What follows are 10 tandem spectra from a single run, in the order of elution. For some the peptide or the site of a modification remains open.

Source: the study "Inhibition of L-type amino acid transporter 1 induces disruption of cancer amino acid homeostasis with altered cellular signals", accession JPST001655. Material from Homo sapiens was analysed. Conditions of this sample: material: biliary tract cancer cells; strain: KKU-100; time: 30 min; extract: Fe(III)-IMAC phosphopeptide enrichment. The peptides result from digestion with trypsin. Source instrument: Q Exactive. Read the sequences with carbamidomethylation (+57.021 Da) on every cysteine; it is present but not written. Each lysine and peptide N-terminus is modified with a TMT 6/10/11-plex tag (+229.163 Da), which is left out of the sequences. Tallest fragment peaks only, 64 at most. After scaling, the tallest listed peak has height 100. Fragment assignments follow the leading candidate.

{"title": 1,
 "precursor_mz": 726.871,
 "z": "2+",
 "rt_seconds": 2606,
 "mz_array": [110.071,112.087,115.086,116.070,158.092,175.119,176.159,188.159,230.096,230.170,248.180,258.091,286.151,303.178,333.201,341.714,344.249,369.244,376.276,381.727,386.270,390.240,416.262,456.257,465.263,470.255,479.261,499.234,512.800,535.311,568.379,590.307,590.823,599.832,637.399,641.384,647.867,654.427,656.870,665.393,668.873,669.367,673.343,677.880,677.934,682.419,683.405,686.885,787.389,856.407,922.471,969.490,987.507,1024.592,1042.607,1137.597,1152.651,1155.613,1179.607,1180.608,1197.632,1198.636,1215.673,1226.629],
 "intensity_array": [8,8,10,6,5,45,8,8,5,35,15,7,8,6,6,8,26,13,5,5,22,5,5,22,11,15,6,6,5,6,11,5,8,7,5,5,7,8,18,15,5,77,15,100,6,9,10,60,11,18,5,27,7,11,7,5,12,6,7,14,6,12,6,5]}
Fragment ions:
175.119,y1+
303.178,y2+
416.262,y3+
673.343,y5+
787.389,y6+
386.270,b1+
158.092,y1-NH3+
286.151,y2-NH3+
856.407,y7-H3PO4+
969.490,y8-H3PO4+
568.379,b3-H3PO4+
682.419,b4-H3PO4+
341.714,b4-H3PO4++
390.240,b5-H3PO4++
470.255,b6-H3PO4++
590.823,b8-H3PO4++
677.880,parent-H3PO4++
499.234,internal PCIQ
112.087,imm(R-NH3)
230.170,tag ion
Peptide candidates:
1. RLS[+79.9663]NPCIQR (99%)
Elemental formula: C54[13C]4H103N19[15N]O19PS; Cleavages seen: 6 of 8; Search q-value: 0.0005

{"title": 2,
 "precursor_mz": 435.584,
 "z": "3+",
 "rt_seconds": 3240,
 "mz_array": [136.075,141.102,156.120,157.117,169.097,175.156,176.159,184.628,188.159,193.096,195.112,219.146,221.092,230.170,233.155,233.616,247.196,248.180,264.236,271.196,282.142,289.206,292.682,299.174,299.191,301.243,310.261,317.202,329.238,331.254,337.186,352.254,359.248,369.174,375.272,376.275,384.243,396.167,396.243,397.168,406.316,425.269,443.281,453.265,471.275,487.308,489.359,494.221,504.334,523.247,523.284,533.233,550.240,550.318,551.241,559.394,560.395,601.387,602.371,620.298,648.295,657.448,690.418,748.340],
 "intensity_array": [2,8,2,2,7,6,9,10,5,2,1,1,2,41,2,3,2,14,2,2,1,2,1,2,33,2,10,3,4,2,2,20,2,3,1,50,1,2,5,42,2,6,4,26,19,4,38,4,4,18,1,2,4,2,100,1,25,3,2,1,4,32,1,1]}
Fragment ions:
376.275,y1+
489.359,y2+
560.395,y3+
657.448,y4+
397.168,b1+
494.221,b2+
551.241,b3+
648.295,b4+
359.248,y1-NH3+
396.243,b2-H3PO4+
453.265,b3-H3PO4+
533.233,b3-H2O+
550.318,b4-H3PO4+
369.174,a1+
523.247,a3+
620.298,a4+
141.102,internal PA-CO
169.097,internal PA
195.112,internal PP
230.170,tag ion
Peptide candidates:
1. S[+79.9663]PGPPALK (99%)
Elemental formula: C51[13C]8H100N11[15N]2O17P; Cleavages seen: 7 of 7; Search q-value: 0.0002

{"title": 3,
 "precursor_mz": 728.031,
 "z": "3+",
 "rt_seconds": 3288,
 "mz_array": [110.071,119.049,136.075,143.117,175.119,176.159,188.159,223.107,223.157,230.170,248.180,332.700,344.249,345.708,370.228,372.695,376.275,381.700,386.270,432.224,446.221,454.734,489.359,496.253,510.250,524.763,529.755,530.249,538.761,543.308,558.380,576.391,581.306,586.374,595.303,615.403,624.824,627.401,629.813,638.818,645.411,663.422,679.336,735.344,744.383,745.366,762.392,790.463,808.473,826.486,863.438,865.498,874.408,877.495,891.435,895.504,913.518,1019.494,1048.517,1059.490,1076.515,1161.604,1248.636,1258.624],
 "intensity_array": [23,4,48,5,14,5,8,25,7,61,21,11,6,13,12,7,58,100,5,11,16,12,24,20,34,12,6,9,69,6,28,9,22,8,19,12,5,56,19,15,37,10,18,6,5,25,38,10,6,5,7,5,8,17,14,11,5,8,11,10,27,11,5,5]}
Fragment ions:
376.275,y1+
489.359,y2+
576.391,y3+
663.422,y4+
826.486,y5+
386.270,b1+
762.392,b5+
381.700,b5++
891.435,b6+
446.221,b6++
1019.494,b7+
510.250,b7++
1076.515,b8+
538.761,b8++
595.303,b9++
558.380,y3-H2O+
645.411,y4-H2O+
808.473,y5-H2O+
895.504,y6-H3PO4+
543.308,b3-NH3+
744.383,b5-H2O+
745.366,b5-NH3+
372.695,b5-H2O++
874.408,b6-NH3+
1059.490,b8-NH3+
529.755,b8-H2O++
530.249,b8-NH3++
1258.624,b10-H3PO4+
629.813,b10-H3PO4++
863.438,a6+
1048.517,a8+
136.075,imm(Y)
230.170,tag ion
Peptide candidates:
1. RSSSDEQGLS[+79.9663]YSSLK (85%)
2. RSSSDEQGLSYS[+79.9663]SLK (10%)
The doubt is over which residue is modified.
Elemental formula: C83[13C]8H151N22[15N]2O35P; Cleavages seen: 11 of 14

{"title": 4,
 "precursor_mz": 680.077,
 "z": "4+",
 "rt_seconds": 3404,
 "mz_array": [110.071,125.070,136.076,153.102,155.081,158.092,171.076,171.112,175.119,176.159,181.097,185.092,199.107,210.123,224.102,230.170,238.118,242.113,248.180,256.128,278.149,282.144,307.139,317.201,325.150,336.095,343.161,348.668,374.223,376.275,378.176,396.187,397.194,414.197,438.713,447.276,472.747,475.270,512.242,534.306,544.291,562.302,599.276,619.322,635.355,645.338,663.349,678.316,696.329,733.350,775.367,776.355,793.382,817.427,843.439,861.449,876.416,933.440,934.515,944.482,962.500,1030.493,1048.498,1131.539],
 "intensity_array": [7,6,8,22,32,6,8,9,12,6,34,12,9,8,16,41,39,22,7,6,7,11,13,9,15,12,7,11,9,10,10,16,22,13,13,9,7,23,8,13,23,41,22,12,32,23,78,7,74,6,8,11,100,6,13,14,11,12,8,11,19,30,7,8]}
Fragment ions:
175.119,y1+
512.242,y4+
599.276,y5+
696.329,y6+
348.668,y6++
793.382,y7+
397.194,y7++
317.201,b1+
374.223,b2+
475.270,b3+
562.302,b4+
663.349,b5+
861.449,b7+
962.500,b8+
158.092,y1-NH3+
678.316,y6-H2O+
775.367,y7-H2O+
776.355,y7-NH3+
876.416,y8-H3PO4+
438.713,y8-H3PO4++
933.440,y9-H3PO4+
1030.493,y10-H3PO4+
1131.539,y11-H3PO4+
544.291,b4-H2O+
645.338,b5-H2O+
843.439,b7-H2O+
944.482,b8-H2O+
447.276,a3+
534.306,a4+
635.355,a5+
155.081,internal PG
171.112,internal TP-CO
181.097,internal TP-H2O
185.092,internal PS
199.107,internal TP
224.102,internal PGS-H2O
238.118,internal TPG-H2O
242.113,internal PGS
256.128,internal TPG
282.144,internal PPS
336.095,internal PGT[+79.9663]
343.161,internal TPGS
414.197,internal PGSTA
136.076,imm(Y)
230.170,tag ion
Peptide candidates:
1. SGTSTPTTPGSTAITPGT[+79.9663]PPSYSSR (95%)
Elemental formula: C109[13C]4H183N29[15N]O45P; Cleavages seen: 12 of 24

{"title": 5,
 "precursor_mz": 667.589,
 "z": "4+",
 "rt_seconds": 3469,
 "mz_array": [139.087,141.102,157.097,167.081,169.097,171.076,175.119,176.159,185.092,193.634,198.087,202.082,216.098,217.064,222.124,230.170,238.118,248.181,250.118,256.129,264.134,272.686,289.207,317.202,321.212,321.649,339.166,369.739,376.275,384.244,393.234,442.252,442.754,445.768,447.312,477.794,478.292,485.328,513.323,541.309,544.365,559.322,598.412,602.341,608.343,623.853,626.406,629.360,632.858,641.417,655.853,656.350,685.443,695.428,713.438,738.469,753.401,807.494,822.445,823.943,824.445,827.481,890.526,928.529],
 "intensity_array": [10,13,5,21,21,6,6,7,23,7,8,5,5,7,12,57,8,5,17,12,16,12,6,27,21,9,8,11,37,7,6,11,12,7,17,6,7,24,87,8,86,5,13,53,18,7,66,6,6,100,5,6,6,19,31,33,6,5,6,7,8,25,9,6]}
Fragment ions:
376.275,y1+
447.312,y2+
544.365,y3+
272.686,y3++
641.417,y4+
321.212,y4++
738.469,y5+
369.739,y5++
317.202,b1+
513.323,b3+
626.406,b4+
713.438,b5+
827.481,b6+
928.529,b7+
807.494,y6-H3PO4+
655.853,y11-H3PO4++
695.428,b5-H2O+
289.207,a1+
485.328,a3+
598.412,a4+
685.443,a5+
141.102,internal PA-CO
169.097,internal PA
198.087,internal NT-H2O
202.082,internal SN
216.098,internal NT
238.118,internal PAS-H2O
256.129,internal PAS
230.170,tag ion
656.350,y11-H3PO4++ 13C
Peptide candidates:
1. SPVLSNTTTEPASTM[+15.9949]S[+79.9663]PPPAK (80%)
2. SPVLSNTTTEPAS[+79.9663]TM[+15.9949]SPPPAK (5%)
3. SPVLSNTTTEPAST[+79.9663]M[+15.9949]SPPPAK (5%)
The doubt is over which residue is modified.

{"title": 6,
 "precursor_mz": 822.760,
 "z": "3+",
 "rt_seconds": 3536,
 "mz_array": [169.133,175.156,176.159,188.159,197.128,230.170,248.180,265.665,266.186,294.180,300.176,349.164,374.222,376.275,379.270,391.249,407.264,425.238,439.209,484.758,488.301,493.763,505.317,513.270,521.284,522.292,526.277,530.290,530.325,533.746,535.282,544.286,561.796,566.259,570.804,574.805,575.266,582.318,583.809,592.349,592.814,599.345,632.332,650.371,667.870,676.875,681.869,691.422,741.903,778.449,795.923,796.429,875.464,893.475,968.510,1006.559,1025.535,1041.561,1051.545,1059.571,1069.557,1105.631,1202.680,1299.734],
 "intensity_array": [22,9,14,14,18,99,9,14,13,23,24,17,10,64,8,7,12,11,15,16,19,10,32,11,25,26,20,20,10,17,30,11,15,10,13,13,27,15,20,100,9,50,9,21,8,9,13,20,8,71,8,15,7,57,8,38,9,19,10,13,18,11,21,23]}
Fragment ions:
376.275,y1+
505.317,y2+
592.349,y3+
691.422,y4+
778.449,y5+
893.475,y6+
1006.559,y7+
1105.631,y8+
1202.680,y9+
1299.734,y10+
650.371,y10++
374.222,b2+
530.325,b3+
265.665,b3++
349.164,b4++
533.746,b8++
875.464,y6-H2O+
599.345,b4-H3PO4+
300.176,b4-H3PO4++
439.209,b6-H2O++
968.510,b8-H3PO4+
484.758,b8-H3PO4++
1069.557,b9-H3PO4+
535.282,b9-H3PO4++
575.266,b9-H2O++
583.809,b10-H3PO4++
632.332,b11-H3PO4++
681.869,b12-H3PO4++
795.923,b14-H3PO4++
169.133,internal PV-CO
197.128,internal PV
294.180,internal PPV
407.264,internal PPVI
425.238,internal PVID
522.292,internal PPVID
230.170,tag ion
796.429,b14-H3PO4++ 13C
Peptide candidates:
1. SGRS[+79.9663]PTGNTPPVIDSVSEK (99%)
Elemental formula: C96[13C]8H175N26[15N]2O38P; Cleavages seen: 14 of 18

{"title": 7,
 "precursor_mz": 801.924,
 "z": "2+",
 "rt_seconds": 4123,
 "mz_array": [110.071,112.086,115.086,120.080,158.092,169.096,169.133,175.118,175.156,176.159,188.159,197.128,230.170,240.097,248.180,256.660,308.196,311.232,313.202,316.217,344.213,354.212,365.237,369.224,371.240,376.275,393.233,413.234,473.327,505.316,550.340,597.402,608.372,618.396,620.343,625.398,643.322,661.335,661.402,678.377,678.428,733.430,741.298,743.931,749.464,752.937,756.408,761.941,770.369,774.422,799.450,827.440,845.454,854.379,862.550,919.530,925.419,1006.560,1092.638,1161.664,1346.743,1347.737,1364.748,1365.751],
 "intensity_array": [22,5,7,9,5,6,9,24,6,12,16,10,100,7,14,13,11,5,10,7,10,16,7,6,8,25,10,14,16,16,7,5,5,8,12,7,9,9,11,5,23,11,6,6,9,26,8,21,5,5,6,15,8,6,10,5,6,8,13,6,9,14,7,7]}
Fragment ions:
175.118,y1+
371.240,y3+
678.428,y6+
749.464,y7+
862.550,y8+
1092.638,y10+
344.213,b1+
741.298,b4+
854.379,b5+
925.419,b6+
158.092,y1-NH3+
354.212,y3-NH3+
661.402,y6-NH3+
1161.664,y11-H3PO4+
413.234,b2-H3PO4+
643.322,b4-H3PO4+
756.408,b5-H3PO4+
827.440,b6-H3PO4+
316.217,a1+
752.937,parent-H3PO4++
308.196,internal PPL
112.086,imm(R-NH3)
230.170,tag ion
Peptide candidates:
1. NS[+79.9663]TELAPPLPVR (99%)
Elemental formula: C65[13C]4H117N17[15N]O23P; Cleavages seen: 7 of 11; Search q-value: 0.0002

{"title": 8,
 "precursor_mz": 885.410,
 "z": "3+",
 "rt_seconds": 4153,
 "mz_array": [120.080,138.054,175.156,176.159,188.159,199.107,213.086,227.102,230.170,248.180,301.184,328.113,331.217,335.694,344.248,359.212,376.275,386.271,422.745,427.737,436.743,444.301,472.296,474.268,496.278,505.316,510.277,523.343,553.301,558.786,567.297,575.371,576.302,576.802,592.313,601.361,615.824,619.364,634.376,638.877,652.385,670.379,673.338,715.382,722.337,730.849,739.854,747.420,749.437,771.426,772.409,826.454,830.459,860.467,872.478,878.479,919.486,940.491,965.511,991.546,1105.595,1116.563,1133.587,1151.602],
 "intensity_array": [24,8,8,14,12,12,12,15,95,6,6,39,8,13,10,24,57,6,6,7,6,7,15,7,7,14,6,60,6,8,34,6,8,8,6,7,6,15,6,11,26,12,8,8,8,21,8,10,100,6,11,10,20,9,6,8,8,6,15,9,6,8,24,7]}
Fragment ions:
376.275,y1+
523.343,y2+
652.385,y3+
749.437,y4+
878.479,y5+
965.511,y6+
386.271,b1+
601.361,b3+
301.184,b3++
634.376,y3-H2O+
860.467,y5-H2O+
670.379,b4-H3PO4+
335.694,b4-H3PO4++
771.426,b5-H3PO4+
872.478,b6-H3PO4+
436.743,b6-H3PO4++
510.277,b7-H3PO4++
1133.587,b8-H3PO4+
567.297,b8-H3PO4++
615.824,b9-H3PO4++
673.338,b10-H3PO4++
730.849,b11-H3PO4++
199.107,internal EP-CO
213.086,internal PD
227.102,internal EP
328.113,internal PDD
120.080,imm(F)
230.170,tag ion
Peptide candidates:
1. RSQS[+79.9663]TTFNPDDMSEPEFK (90%)
2. RSQSTT[+79.9663]FNPDDMSEPEFK (5%)
The doubt is over which residue is modified.
Elemental formula: C105[13C]8H175N26[15N]2O41PS; Cleavages seen: 8 of 17; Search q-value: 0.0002

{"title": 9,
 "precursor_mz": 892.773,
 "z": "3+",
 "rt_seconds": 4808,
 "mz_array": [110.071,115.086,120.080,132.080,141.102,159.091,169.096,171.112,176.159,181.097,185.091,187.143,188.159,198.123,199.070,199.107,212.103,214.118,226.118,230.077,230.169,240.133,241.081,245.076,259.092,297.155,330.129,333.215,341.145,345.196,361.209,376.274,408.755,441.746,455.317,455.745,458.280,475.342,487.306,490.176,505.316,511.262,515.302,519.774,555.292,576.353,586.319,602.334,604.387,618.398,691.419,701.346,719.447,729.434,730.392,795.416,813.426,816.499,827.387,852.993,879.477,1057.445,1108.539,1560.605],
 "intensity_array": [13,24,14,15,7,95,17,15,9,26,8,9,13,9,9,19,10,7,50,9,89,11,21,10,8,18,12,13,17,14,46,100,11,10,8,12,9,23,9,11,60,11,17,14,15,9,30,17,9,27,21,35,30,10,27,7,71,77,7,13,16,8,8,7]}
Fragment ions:
376.274,y1+
475.342,y2+
604.387,y3+
691.419,y4+
879.477,y6+
1108.539,y8+
345.196,b1+
458.280,b2+
515.302,b3+
602.334,b4+
730.392,b5+
813.426,b6-H3PO4+
487.306,a3+
297.155,internal PQA
120.080,imm(F)
230.169,tag ion
Peptide candidates:
1. DLGSQT[+79.9663]PQALTFNDGMSEVK (99%)
Elemental formula: C106[13C]8H185N26[15N]2O41PS; Cleavages seen: 11 of 19; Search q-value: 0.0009

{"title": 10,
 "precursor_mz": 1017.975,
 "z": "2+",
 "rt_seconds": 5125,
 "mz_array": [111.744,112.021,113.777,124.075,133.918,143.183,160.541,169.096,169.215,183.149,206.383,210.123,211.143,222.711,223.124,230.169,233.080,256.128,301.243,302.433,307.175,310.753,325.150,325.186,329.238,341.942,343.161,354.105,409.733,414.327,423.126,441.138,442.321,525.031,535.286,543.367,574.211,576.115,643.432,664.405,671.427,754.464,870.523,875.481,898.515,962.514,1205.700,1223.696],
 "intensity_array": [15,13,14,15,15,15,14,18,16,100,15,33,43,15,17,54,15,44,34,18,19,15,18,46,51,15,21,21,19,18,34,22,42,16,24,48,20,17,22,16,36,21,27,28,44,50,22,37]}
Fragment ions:
329.238,b1+
442.321,b2+
543.367,b3+
671.427,b4+
875.481,b6+
962.514,b7+
354.105,y3-H3PO4+
441.138,y4-H3PO4+
754.464,b5-CH4SO+
898.515,b7-CH4SO+
301.243,a1+
414.327,a2+
643.432,a4+
325.186,internal PLN
230.169,tag ion
Peptide candidates:
1. VLTQM[+15.9949]GSPLNPISS[+79.9663]VS[+79.9663] (70%)
2. VLTQM[+15.9949]GSPLNPIS[+79.9663]S[+79.9663]VS (15%)
3. VLTQM[+15.9949]GSPLNPIS[+79.9663]SVS[+79.9663] (10%)
The doubt is over which residue is modified.